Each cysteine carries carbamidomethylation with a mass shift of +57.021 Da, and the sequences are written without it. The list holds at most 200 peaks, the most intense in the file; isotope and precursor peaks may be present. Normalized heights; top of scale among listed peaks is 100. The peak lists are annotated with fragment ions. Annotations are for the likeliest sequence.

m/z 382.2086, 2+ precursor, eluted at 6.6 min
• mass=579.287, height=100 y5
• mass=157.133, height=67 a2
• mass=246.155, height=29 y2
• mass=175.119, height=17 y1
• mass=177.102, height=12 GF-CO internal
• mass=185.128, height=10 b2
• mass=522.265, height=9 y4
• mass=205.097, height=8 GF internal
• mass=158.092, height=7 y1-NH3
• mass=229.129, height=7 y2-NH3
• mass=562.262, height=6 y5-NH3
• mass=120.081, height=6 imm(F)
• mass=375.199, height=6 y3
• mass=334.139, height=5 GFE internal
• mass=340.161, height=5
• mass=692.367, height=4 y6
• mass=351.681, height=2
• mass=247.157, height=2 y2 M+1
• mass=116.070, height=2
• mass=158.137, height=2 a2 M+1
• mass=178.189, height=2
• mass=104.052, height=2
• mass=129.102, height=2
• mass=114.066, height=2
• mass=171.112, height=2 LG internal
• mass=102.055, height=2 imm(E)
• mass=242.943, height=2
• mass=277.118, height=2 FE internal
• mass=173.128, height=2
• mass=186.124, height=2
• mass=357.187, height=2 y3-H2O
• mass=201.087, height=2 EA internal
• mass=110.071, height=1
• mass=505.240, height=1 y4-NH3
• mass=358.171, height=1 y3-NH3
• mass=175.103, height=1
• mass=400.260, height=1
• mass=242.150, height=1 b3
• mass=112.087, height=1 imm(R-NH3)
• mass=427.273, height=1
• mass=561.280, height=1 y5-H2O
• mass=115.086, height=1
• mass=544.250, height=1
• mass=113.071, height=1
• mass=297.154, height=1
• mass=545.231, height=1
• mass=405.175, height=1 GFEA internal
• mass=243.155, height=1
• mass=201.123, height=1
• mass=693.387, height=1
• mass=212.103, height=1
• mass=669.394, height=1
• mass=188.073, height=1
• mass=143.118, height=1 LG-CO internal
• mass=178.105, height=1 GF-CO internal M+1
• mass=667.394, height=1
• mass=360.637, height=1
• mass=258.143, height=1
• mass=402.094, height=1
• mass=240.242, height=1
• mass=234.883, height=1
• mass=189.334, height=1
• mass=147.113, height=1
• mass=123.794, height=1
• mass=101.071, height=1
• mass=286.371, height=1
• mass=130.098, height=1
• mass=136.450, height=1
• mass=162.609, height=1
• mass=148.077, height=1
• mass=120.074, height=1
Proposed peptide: ALGFEAR (confidence 0.99)
PTMs: none
Calculated mass: 762.4024 Da
Mass error: +0.3 ppm
Share of listed intensity explained: 86%
Bonds covered: 6 of 6
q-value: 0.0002
Observed mass: 762.403 Da
Order not fixed by the main ion series: none

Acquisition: Enzyme: trypsin. The spectra were recorded on Orbitrap Fusion Lumos.